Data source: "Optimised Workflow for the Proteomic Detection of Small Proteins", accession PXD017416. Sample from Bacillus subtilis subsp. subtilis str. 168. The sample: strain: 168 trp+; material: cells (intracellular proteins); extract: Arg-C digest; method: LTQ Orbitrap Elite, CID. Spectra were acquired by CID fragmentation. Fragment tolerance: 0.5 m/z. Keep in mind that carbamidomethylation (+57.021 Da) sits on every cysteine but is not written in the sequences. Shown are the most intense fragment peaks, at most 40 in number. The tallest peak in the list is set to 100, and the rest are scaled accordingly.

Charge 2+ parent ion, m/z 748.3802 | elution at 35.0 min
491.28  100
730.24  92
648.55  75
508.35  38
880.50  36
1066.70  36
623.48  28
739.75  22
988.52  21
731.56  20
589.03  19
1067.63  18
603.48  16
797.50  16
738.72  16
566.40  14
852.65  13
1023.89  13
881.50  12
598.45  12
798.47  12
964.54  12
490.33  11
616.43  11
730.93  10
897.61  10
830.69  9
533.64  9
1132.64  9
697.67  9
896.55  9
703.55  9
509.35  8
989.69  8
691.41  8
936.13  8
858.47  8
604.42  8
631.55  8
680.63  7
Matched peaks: 508.35 y4, 623.48 y5 +D, 880.50 y7 +EK, 1066.70 y8 +W, 648.55 y10²⁺ +TQ, 616.43 b5, 988.52 b8 +EKD, 490.33 y4-H2O, 739.75 precursor-H2O²⁺, 509.35 y4+i, 881.50 y7+i, 989.69 b8+i, 1067.63 y8+i
Putative peptide: SITQWEKDYLGR
Certainty: probable, 90%
PTMs: none
Precursor error: -0.6 ppm
Intensity explained: 41%
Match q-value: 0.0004
Order not shown by the fragments: S1-I2, T3-Q4, E6-K7, Y9-R12